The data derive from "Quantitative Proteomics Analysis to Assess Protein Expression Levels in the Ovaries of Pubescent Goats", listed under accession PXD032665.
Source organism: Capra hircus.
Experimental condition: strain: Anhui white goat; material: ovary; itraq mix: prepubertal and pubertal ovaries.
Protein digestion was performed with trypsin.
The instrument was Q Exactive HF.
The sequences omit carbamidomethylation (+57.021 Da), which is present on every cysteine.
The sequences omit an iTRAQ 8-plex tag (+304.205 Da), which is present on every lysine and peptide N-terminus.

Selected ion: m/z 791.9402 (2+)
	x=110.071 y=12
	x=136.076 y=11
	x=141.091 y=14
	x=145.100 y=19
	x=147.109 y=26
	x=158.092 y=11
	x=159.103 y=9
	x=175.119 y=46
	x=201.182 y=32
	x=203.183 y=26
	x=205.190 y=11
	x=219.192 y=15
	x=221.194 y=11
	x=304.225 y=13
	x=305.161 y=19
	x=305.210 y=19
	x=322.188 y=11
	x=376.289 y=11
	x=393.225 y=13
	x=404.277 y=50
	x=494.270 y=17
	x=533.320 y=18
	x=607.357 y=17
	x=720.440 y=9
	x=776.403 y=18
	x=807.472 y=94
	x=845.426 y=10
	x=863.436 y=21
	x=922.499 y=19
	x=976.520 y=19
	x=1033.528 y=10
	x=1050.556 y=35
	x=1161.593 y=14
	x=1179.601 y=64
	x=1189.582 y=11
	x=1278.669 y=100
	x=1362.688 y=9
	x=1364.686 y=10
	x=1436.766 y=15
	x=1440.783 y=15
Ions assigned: 807.472: y7+, 1179.601: y10+, 404.277: b1+, 175.119: y1+, 1050.556: y9+, 863.436: b5+, 976.520: b6+, 305.210: tag ion, 922.499: y8+, 305.161: y2-NH3+, 533.320: b2+, 776.403: b4+, 607.357: y5+, 494.270: y4+, 1161.593: y10-H2O+, 393.225: y3+, 376.289: a1+, 322.188: y2+, 158.092: y1-NH3+, 845.426: b5-H2O+, 1033.528: y9-NH3+, 720.440: y6+
Possible sequences:
  VEQDSLLTAFR (firm, 99%)
PTMs: only the fixed ones | Chemical formula: C63[13C]7H115N18[15N]O22 | Calculated mass: 1581.8669 Da | Intensity explained: 60% | Order taken from the database: none